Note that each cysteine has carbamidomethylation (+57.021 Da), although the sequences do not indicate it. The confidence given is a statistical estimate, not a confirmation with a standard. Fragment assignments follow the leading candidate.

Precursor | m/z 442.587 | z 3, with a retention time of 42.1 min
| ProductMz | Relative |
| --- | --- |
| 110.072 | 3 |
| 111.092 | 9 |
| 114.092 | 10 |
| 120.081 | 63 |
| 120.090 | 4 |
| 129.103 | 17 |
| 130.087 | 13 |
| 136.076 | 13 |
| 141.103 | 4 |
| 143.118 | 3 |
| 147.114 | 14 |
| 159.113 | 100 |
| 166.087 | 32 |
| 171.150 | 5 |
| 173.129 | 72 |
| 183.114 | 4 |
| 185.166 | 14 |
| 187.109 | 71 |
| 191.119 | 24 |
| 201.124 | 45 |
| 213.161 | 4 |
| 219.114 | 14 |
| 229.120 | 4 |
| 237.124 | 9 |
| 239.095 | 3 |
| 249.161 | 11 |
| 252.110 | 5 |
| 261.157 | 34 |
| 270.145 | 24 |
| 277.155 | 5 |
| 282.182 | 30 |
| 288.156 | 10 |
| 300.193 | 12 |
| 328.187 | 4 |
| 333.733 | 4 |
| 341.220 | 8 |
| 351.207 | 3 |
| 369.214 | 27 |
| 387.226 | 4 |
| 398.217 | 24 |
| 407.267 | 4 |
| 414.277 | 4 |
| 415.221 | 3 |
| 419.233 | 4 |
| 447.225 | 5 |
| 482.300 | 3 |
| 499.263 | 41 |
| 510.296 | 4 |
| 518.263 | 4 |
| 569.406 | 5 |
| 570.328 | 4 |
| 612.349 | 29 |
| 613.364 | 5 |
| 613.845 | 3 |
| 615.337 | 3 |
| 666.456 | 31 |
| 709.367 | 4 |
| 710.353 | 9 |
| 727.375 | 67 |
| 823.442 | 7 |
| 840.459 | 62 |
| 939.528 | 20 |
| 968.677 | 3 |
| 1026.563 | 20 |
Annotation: 159.113 a2, 173.129 internal-SL-CO, 187.109 b2, 727.375 y6, 840.459 y7, 201.124 internal-SL, 499.263 y4, 261.157 y2, 282.182 b3-H2O, 612.349 y5, 369.214 b4-H2O, 270.145 internal-SLS-H2O, 398.217 y3, 939.528 y8, 1026.563 y9, 129.103 y1-H2O, 147.114 y1, 185.166 internal-VL-CO, 130.087 y1-NH3, 300.193 b3, 288.156 internal-SLS, 710.353 y6-NH3, 823.442 y7-NH3, 252.110 internal-HN, 328.187 internal-VLD, 213.161 internal-VL, 387.226 b4, 229.120 internal-LD, 183.114 internal-SL-H2O, 570.328 y10²⁺, 709.367 y6-H2O, 613.845 y11²⁺, 415.221 internal-SVLD, 110.072 imm. H
Matches:
  VSLSVLDITHNK: 99%
Modifications: none
Calculated mass: 1324.7351 Da
Cleavages seen: 11 of 11
Precursor neutral mass: 1324.739 Da
Order not fixed by the main ion series: none

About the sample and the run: The sample derives from Homo sapiens. Fragmented using HCD.